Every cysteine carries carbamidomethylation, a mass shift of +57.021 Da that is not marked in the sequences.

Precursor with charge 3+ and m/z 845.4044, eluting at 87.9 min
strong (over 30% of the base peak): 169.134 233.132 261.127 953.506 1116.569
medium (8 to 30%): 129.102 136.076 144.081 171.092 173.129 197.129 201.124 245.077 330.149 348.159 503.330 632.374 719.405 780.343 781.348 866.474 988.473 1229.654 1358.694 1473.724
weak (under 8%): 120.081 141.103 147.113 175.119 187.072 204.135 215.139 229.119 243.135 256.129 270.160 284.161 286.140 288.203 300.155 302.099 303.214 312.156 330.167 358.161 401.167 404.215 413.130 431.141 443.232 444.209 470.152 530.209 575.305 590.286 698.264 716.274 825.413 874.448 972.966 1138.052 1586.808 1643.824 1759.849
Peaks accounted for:
- 147.113: y1 +K
- 303.214: y2 +R
- 503.330: y4 +SL
- 632.374: y5 +E
- 719.405: y6 +S
- 866.474: y7 +F
- 953.506: y8 +S
- 1116.569: y9 +Y
- 1229.654: y10 +I
- 1358.694: y11 +E
- 1473.724: y12 +D
- 1586.808: y13 +L
- 1643.824: y14 +G
- 972.966: y17++ +GED
- 261.127: b2 +M[+15.9949]I
- 348.159: b3 +S
- 590.286: b5 +LE
- 129.102: y1-H2O
- 197.129: b2-CH4SO
- 284.161: b3-CH4SO
- 330.149: b3-H2O
- 443.232: b4-H2O
- 233.132: a2
- 173.129: int. IS-CO
- 187.072: int. EG
- 201.124: int. IS
- 215.139: int. LE-CO
- 229.119: int. LD
- 243.135: int. LE
- 245.077: int. ED
- 286.140: int. DGL
- 300.155: int. LEG
- 302.099: int. GED
- 312.156: int. SLE-H2O
- 330.167: int. SLE
- 358.161: int. LDE
- 401.167: int. DGLD
- 431.141: int. EGED
- 120.081: imm. F
- 136.076: imm. Y
Sequence: M[+15.9949]ISLEGEDGLDEIYSFSESLRK, 99%
Elemental formula: C109H172N26O41S | Monoisotopic mass: 2533.1894 Da | Explained intensity: 77% | Bonds covered: 16 of 21 | Protein match: X-ray repair cross-complementing protein 5 (XRCC5, P13010) | Residues: 212-233 | Order not shown by the fragments: M1-I2, L4-E5, G6-D8, S19-L20

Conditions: The biological material was derived from Homo sapiens. Experimental condition: clinical group: histologically normal; time: fetal; material: liver; extract: basic reversed-phase peptide fractionation; method: basic reversed-phase fractionation, LTQ Orbitrap Elite; fraction: 21. The method of fragmentation was HCD.